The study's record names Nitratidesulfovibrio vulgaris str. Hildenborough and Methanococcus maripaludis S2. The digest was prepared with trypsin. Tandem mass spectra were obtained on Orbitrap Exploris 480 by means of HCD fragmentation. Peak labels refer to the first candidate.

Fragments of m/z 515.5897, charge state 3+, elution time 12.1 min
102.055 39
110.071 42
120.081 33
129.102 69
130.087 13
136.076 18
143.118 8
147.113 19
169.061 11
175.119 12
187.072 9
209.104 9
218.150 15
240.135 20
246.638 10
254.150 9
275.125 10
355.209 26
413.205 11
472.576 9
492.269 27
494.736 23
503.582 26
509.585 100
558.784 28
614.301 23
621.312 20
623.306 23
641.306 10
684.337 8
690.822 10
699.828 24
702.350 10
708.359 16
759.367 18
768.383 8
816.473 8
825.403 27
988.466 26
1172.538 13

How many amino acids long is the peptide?
Residue count: 13.

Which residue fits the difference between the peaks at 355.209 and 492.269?
The spacing of 137.060 matches histidine (H), whose residue mass is 137.059.

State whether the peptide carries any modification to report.
Modifications to report: none.

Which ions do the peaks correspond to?
509.585 -> p-H2O+++, 129.102 -> y1-H2O, 110.071 -> immonium H, 102.055 -> a1, 120.081 -> immonium F, 558.784 -> y9++, 492.269 -> y4, 825.403 -> y7, 355.209 -> y3, 988.466 -> y8, 699.828 -> b12++, 494.736 -> y8++, 614.301 -> y10-H2O++, 623.306 -> y10++, 621.312 -> y5, 147.113 -> y1, 136.076 -> immonium Y, 759.367 -> b7-H2O, 708.359 -> y12++, 218.150 -> y2, 1172.538 -> b10-H2O, 130.087 -> y1-NH3, 413.205 -> y7++, 169.061 -> b2-H2O, 690.822 -> b12-H2O++, 702.350 -> b6-H2O, 275.125 -> internal HH, 246.638 -> y4++, 472.576 -> y12+++, 209.104 -> internal HA, 187.072 -> b2, 768.383 -> y6

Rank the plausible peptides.
EGLEKYGFEHHAK 0.99